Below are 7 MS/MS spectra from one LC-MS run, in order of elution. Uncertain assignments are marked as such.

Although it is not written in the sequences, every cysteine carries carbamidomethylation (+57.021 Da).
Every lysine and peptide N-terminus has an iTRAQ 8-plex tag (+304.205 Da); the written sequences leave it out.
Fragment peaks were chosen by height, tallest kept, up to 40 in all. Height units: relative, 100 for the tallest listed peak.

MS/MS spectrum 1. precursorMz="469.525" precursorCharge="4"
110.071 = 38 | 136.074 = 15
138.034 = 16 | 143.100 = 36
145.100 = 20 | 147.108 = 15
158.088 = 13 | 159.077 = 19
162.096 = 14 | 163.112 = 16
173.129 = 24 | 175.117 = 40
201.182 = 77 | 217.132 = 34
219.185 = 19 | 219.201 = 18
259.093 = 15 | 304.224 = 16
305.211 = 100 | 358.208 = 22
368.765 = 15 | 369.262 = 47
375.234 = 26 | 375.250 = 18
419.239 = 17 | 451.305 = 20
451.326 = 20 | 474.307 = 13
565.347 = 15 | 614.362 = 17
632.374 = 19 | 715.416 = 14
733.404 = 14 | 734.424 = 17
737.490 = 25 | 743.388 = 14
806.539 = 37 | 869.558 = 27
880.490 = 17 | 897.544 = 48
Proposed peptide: KCPFTGTVSIR at M+1
Reliability: very strong, 99%
Could also be: none found
Explained intensity: 39% | Stretches of unproven order: F4-T5, G6-T7, S9-I10
Peak labels:
| m/z | ion |
|---|---|
| 175.12 | y1 |
| 305.21 | cleaved tag |
| 358.21 | y3-NH3 |
| 369.26 | b1(2+) |
| 375.23 | y3 |
| 474.31 | y4 |
| 614.36 | y6-H2O |
| 632.37 | y6 |
| 715.42 | y7-H2O |
| 869.56 | a2 |
| 880.49 | y8 |
| 897.54 | b2 |

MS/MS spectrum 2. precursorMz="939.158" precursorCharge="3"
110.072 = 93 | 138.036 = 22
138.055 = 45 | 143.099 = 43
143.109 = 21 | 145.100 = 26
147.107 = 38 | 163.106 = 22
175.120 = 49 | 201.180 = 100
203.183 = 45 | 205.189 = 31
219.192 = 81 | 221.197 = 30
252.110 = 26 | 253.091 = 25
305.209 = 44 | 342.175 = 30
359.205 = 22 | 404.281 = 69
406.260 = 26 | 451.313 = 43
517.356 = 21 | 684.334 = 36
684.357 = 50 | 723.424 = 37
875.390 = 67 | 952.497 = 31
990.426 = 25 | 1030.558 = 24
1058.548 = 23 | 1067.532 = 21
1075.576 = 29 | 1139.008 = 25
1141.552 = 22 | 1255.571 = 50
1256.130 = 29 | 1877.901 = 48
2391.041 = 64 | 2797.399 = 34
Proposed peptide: TYDLNFKEEN[Deamidated]NDGSQK
Reliability: strong, 85%
Could also be: none found
Explained intensity: 15% | Stretches of unproven order: Y2-D3, L4-F6, K7-E9, N11-D12, G13-Q15
Peak labels:
| m/z | ion |
|---|---|
| 406.26 | b1 |
| 451.31 | y1 |
| 684.36 | b3 |
| 723.42 | y4 |
| 952.50 | y6 |
| 1058.55 | b6 |
| 1067.53 | y7 |

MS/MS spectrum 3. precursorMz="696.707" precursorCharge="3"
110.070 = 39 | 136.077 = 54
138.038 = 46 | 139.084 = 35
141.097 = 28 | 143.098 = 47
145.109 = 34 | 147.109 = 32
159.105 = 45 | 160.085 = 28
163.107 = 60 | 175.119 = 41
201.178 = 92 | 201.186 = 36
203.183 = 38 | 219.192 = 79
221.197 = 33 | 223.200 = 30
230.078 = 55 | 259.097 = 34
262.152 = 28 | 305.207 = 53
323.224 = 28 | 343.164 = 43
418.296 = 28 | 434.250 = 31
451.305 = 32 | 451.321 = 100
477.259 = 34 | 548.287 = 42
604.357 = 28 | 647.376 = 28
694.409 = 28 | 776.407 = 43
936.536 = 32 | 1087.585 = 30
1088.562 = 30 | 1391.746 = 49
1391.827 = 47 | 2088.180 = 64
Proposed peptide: GN[Deamidated]GIEETICTASVK
Reliability: weak, 45%
Could also be: none found
Peak labels:
| m/z | ion |
|---|---|
| 451.32 | y1 |
| 477.26 | b2 |
| 647.38 | b4 |
| 776.41 | b5 |

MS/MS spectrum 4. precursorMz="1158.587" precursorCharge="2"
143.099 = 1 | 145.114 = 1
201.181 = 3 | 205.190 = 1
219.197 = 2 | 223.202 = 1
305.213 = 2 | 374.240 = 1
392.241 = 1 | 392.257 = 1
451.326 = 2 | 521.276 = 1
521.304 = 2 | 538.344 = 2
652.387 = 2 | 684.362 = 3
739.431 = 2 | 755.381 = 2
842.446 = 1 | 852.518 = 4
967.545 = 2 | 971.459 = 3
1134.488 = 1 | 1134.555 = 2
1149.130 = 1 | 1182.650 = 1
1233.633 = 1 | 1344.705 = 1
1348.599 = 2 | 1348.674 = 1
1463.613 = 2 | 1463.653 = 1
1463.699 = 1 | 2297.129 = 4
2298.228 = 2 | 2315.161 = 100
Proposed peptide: SEYASEYVDDLSNSK at M+1
Reliability: very strong, 99%
Could also be: none found
Explained intensity: 79% | Stretches of unproven order: E2-Y3, S5-E6, Y7-D9
Peak labels:
| m/z | ion |
|---|---|
| 305.21 | cleaved tag |
| 392.24 | b1 |
| 451.33 | y1 |
| 538.34 | y2 |
| 652.39 | y3 |
| 684.36 | b3 |
| 739.43 | y4 |
| 755.38 | b4 |
| 852.52 | y5 |
| 967.55 | y6 |
| 971.46 | b6 |
| 1344.71 | y9 |
| 1348.60 | b9 |
| 1463.65 | b10 |
| 2315.16 | precursor |

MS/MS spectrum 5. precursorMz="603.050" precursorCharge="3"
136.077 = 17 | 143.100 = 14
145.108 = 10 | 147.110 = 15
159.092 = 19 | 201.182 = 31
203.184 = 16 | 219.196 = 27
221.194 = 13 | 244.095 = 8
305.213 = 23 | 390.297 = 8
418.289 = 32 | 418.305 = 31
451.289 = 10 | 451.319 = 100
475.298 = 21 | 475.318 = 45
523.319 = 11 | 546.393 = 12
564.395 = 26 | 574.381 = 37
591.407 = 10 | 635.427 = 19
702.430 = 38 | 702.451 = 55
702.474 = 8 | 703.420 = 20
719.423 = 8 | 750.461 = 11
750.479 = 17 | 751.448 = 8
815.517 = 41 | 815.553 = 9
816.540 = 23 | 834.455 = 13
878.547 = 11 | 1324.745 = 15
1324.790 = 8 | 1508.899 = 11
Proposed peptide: IGVQIIQN[Deamidated]ALK at M+1
Reliability: strong, 90%
Could also be: none found
Explained intensity: 45% | Stretches of unproven order: I6-Q7
Peak labels:
| m/z | ion |
|---|---|
| 390.30 | a1 |
| 418.29 | b1 |
| 451.32 | y1 |
| 475.32 | b2 |
| 546.39 | a3 |
| 564.40 | y2 |
| 574.38 | b3 |
| 635.43 | y3 |
| 702.45 | b4 |
| 750.46 | y4 |
| 815.52 | b5 |

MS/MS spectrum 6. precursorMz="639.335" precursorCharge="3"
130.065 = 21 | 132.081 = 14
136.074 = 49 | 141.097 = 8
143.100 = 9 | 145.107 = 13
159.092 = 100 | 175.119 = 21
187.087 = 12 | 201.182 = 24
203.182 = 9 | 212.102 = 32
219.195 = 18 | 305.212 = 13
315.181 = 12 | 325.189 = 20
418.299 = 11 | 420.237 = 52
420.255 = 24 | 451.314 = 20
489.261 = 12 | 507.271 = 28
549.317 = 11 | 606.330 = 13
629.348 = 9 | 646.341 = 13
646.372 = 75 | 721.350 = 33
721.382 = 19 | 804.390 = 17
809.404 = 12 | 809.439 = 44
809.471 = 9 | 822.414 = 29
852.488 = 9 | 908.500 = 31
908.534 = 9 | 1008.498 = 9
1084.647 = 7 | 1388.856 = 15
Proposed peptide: N[Deamidated]SVDTWVYPNLFR
Reliability: very strong, 99%
Could also be: none found
Explained intensity: 64% | Stretches of unproven order: D4-T5, N10-F12
Peak labels:
| m/z | ion |
|---|---|
| 136.07 | imm(Y) |
| 159.09 | imm(W) |
| 175.12 | y1 |
| 212.10 | internal PN |
| 305.21 | cleaved tag |
| 325.19 | internal PNL |
| 420.24 | b1 |
| 489.26 | b2-H2O |
| 507.27 | b2 |
| 549.32 | y4 |
| 606.33 | b3 |
| 629.35 | y5-NH3 |
| 646.37 | y5 |
| 804.39 | b5-H2O |
| 809.44 | y6 |
| 822.41 | b5 |
| 908.50 | y7 |
| 1008.50 | b6 |

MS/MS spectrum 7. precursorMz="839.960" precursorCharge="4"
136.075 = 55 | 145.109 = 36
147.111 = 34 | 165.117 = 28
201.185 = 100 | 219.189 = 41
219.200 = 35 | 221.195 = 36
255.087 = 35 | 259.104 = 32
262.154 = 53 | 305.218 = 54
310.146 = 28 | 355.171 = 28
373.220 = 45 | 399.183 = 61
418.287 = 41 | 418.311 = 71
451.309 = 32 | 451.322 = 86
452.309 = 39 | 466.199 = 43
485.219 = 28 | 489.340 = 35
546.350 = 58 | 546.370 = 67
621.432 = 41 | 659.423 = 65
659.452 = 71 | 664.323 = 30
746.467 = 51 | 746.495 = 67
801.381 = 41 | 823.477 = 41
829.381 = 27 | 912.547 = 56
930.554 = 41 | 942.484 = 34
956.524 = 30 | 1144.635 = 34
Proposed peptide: LAGISPSVDTSLPPDSSPTFLFSN[Deamidated]GLK
Reliability: strong, 85%
Could also be: none found
Explained intensity: 28% | Protein's organism: Arachis hypogaea | Stretches of unproven order: L1-A2, P6-S7, V8-D9, T10-F22, S23-N24, G25-L26
Peak labels:
| m/z | ion |
|---|---|
| 451.32 | y1 |
| 489.34 | b2 |
| 546.35 | b3 |
| 621.43 | y3 |
| 659.45 | b4 |
| 746.47 | b5 |
| 823.48 | y5 |
| 912.55 | b7-H2O |
| 930.55 | b7 |
| 1144.64 | b9 |

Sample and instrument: Sampled organism(s): Arachis hypogaea. Digestion: trypsin. The peptides were measured on TripleTOF 5600.